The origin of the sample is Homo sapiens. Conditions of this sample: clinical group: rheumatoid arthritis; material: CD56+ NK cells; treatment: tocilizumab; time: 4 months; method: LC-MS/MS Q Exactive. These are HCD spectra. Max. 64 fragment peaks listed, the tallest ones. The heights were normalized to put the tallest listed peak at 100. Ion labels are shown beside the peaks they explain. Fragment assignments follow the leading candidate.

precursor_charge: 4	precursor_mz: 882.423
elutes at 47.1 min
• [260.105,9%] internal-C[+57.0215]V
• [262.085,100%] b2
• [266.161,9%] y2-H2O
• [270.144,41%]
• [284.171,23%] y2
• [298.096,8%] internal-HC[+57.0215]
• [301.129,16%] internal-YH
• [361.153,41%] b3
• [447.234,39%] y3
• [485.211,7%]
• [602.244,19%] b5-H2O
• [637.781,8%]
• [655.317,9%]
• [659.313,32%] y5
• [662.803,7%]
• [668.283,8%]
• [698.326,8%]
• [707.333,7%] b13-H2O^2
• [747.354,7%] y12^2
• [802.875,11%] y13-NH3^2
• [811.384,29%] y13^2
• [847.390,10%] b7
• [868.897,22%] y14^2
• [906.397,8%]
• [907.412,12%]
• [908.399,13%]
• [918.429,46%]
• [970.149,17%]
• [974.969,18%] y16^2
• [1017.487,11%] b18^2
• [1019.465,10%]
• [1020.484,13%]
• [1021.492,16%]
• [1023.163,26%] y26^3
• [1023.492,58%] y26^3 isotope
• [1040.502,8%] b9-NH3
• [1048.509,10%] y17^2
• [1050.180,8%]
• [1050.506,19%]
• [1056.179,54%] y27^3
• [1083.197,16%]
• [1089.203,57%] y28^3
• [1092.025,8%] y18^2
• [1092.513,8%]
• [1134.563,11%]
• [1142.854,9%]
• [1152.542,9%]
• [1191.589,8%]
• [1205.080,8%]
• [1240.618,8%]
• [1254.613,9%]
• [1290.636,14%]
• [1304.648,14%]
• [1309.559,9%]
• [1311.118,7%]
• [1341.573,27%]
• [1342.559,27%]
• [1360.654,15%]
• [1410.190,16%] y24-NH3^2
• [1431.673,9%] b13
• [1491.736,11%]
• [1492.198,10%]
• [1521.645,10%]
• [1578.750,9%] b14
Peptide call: TC[+57.0215]VVC[+57.0215]ARPLEGTSFIVDQANRPHC[+57.0215]VPDYHK, almost certain
Modified residues: carbamidomethylation on C2, carbamidomethylation on C5 and carbamidomethylation on C24
Formula: C151H236N46O46S3
Calculated mass: 3525.6704 Da
Intensity explained: 58%
Bond coverage: 13 of 29
Neutral mass: 3525.663 Da
Residues whose order the peaks leave open: T1-C2, C5-R7, P8-T12, I15-V16, A19-V25, P26-D27, H29-K30